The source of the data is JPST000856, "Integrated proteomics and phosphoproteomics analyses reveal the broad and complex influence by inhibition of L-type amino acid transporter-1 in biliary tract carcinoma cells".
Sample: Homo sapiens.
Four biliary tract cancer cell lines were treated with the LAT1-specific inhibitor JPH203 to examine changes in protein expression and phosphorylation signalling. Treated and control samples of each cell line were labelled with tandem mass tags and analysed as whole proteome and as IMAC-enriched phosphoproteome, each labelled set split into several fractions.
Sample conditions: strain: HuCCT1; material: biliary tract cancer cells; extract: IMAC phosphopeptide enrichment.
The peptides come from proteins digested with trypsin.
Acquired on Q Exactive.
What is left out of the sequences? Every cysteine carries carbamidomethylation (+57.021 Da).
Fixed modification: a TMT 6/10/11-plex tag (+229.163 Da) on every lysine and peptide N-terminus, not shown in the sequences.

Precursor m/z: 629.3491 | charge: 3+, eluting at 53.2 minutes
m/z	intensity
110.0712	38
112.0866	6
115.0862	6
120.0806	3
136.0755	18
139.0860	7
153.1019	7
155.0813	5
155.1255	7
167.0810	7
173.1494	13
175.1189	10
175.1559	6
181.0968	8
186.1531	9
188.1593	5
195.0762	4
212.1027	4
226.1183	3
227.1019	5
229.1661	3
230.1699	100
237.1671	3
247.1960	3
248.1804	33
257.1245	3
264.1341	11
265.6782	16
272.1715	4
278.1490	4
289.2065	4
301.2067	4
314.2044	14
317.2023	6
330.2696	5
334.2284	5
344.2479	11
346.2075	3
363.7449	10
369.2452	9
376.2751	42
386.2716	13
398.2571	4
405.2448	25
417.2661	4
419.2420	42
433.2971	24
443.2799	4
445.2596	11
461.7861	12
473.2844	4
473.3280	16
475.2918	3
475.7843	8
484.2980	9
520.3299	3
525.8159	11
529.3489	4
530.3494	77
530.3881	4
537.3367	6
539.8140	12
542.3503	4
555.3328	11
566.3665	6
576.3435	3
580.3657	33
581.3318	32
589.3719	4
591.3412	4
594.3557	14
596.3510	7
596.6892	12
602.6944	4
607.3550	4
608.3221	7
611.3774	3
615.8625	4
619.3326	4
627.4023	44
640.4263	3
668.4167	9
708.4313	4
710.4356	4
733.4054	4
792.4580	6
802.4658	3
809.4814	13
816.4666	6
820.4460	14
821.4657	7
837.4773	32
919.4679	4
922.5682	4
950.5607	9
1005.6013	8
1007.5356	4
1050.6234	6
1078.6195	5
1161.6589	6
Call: RPAGPELQT(+79.97)PPGK, probability 0.99
PTMs: phosphorylation on T9
Monoisotopic mass: 1885.0228 Da
Precursor error: +1.4 ppm
Share of listed intensity explained: 51%
Bond coverage: 10 of 12
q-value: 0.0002
Protein match: Inner nuclear membrane protein Man1 (LEMD3, Q9Y2U8)
Protein positions: 201-213
Organism: Homo sapiens
Residues whose order the peaks leave open: P2-G4
Annotation: whole tag at 230.1699, y3 at 530.3494, y4 at 627.4023, b6++ at 419.2420, y1 at 376.2751, b9-H3PO4++ at 581.3318, b6 at 837.4773, y2 at 433.2971, y3++ at 265.6782, b6-NH3 at 820.4460, b4-NH3 at 594.3557, y4++ at 314.2044, b1 at 386.2716, a6 at 809.4814, b8++ at 539.8140, precursor-H3PO4+++ at 596.6892, b7 at 950.5607, b7++ at 475.7843, a8 at 1050.6234, immonium R-NH3 at 112.0866, b9-H3PO4 at 1161.6589, b3-NH3 at 537.3367, b8 at 1078.6195, y5-H3PO4 at 710.4356, a7 at 922.5682, b5 at 708.4313, b4 at 611.3774, internal PAG at 226.1183, b5-NH3++ at 346.2075